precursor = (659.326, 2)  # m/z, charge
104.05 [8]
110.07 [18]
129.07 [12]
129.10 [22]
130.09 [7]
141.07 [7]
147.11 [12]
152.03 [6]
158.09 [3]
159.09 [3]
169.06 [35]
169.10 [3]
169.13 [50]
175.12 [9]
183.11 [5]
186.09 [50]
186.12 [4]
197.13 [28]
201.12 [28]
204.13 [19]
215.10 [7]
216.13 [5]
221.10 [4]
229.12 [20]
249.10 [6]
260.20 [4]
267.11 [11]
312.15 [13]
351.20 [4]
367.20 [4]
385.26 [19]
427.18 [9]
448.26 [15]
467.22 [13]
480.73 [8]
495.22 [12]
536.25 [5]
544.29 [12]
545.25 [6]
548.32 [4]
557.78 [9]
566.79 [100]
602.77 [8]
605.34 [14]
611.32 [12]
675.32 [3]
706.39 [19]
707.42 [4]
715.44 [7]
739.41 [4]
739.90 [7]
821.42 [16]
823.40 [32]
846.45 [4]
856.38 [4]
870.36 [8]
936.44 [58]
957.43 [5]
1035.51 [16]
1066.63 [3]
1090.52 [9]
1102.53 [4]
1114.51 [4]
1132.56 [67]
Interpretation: GQPVN(deam)DTGYPIR
P(correct): 99%
Chemical formula: C57H88N16O20
Calculated monoisotopic mass: 1316.6361 Da
Share of listed intensity explained: 57%
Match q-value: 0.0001
Measured neutral mass: 1316.637 Da
Order not shown by the fragments: G1-Q2, P10-I11
Fragment ions: 175.12 (y(1)), 385.26 (y(3)), 548.32 (y(4)), 605.34 (y(5)), 706.39 (y(6)), 821.42 (y(7)), 936.44 (y(8)), 1035.51 (y(9)), 1132.56 (y(10)), 566.79 (y(10)++), 186.09 (b(2)), 557.78 (y(10)-H2O++), 169.06 (b(2)-NH3), 158.09 (a(2)), 169.13 (int PV-CO), 197.13 (int PV), 215.10 (int VN(deam)), 312.15 (int PVN(deam)), 427.18 (int PVN(deam)D)

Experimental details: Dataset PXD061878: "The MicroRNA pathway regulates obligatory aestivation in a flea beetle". This sample is of Psylliodes chrysocephalus origin. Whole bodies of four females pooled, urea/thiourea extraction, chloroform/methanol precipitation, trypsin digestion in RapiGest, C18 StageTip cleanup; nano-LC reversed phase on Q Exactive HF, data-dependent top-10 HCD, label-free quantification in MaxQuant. Sample conditions: material: whole body, adult females (pool of 4). Digestion protease: trypsin. Fragmentation by HCD.